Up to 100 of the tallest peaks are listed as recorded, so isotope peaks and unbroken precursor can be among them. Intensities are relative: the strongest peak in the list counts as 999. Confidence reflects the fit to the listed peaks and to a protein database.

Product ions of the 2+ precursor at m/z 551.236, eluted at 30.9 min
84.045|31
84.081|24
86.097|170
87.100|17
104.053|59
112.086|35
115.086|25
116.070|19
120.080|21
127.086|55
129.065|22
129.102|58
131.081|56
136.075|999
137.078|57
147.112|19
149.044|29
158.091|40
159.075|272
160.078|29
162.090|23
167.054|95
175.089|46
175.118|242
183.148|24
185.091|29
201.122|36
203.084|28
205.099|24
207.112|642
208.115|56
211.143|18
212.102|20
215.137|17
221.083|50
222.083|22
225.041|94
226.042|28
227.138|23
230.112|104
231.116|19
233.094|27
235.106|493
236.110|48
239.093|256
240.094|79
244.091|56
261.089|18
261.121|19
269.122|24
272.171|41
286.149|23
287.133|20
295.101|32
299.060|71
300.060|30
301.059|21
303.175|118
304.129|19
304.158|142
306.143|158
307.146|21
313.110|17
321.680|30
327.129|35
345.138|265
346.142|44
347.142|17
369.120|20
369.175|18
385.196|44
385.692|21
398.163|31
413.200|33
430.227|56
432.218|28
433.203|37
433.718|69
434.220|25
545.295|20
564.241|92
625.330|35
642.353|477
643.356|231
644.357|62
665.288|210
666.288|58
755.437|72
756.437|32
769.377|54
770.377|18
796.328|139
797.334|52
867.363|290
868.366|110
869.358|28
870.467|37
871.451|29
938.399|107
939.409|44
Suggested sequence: YAAMTMEER (near certain, 99%)
Modifications: none | Monoisotopic mass: 1100.4631 Da | Share of listed intensity explained: 52% | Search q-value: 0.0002 | Organism: Nitrospira moscoviensis | Observed mass: 1100.457 Da
What each peak is:
  84.05 Imm-E-H2O
  104.05 Imm-M
  112.09 Imm-R-NH3
  136.08 Imm-Y
  137.08 Imm-Y isotope
  158.09 y1-NH3
  175.09 int. AM-CO
  175.12 y1
  203.08 int. AM
  205.10 int. MT-CO
  207.11 a2
  208.12 a2 isotope
  233.09 int. MT
  235.11 b2
  236.11 b2 isotope
  261.09 int. ME
  286.15 y2-H2O
  287.13 y2-NH3
  304.13 int. AMT
  304.16 y2
  306.14 b3
  307.15 b3 isotope
  433.20 y3
  564.24 y4
  665.29 y5
  666.29 y5 isotope
  796.33 y6
  797.33 y6 isotope
  867.36 y7
  868.37 y7 isotope
  938.40 y8
  939.41 y8 isotope
Probably co-isolated: TGADIPIEQR/2 at m/z 550.29, with b2 159.08, b3 230.11, y2 303.18, b4 345.14, y3 432.22, y5 642.35, y6 755.44, y7 870.47

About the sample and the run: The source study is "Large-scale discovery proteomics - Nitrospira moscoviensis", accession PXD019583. Sample from Nitrospira moscoviensis. Sample conditions: run type: fraction series; strain: M-1; genome: NZ_CP011801.1; material: cells; medium: NOB mineral salts medium with nitrite; setting: membrane bioreactor, steady state; extract: soluble protein fraction, high pH reversed-phase fractionated; fraction: high pH fraction 2. Proteins were proteolysed with trypsin. Data acquired on Q Exactive.